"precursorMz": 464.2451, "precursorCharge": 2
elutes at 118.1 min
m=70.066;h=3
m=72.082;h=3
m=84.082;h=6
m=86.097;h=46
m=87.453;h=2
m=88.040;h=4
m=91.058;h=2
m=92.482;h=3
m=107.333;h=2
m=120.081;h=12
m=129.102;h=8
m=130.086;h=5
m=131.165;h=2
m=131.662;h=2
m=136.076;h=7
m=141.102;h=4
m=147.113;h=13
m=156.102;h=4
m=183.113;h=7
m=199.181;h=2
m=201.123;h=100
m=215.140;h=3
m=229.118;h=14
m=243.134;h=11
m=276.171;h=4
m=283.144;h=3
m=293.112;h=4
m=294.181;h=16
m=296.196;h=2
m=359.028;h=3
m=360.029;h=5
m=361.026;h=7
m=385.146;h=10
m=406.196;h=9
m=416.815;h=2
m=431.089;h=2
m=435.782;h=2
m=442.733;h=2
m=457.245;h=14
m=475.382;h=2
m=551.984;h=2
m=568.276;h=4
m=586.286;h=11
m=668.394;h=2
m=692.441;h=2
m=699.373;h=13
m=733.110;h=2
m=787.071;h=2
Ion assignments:
y1	147.11
y2	294.18
y3	457.25
y4	586.29
y5	699.37
b2	229.12
y1-H2O	129.10
y1-NH3	130.09
y2-H2O	276.17
y4-H2O	568.28
a1	88.04
a2	201.12
int. LE-CO	215.14
int. LE	243.13
int. EY	293.11
int. LEY	406.20
immonium K-NH3	84.08
immonium L/I	86.10
immonium F	120.08
immonium Y	136.08
Call: DLLEYFK, high, 98%
Modifications: none | Elemental formula: C45H66N8O13 | Error: +0.8 ppm | Bonds covered: 5 of 6 | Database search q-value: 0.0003 | Protein match: GB1/RHD3-type G domain-containing protein (atl2, A0A8P4KH32) | Residues: 380-386 | Taxon: Dicentrarchus labrax | Measured neutral mass: 926.476 Da | Residues the ladder does not order: D1-L2

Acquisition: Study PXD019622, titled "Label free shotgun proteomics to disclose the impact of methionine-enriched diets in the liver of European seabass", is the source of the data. Organism of origin: Dicentrarchus labrax. Recorded for this sample: material: liver; time: 85 days of feeding. Enzyme: trypsin. Measurements were performed with Q Exactive as the instrument.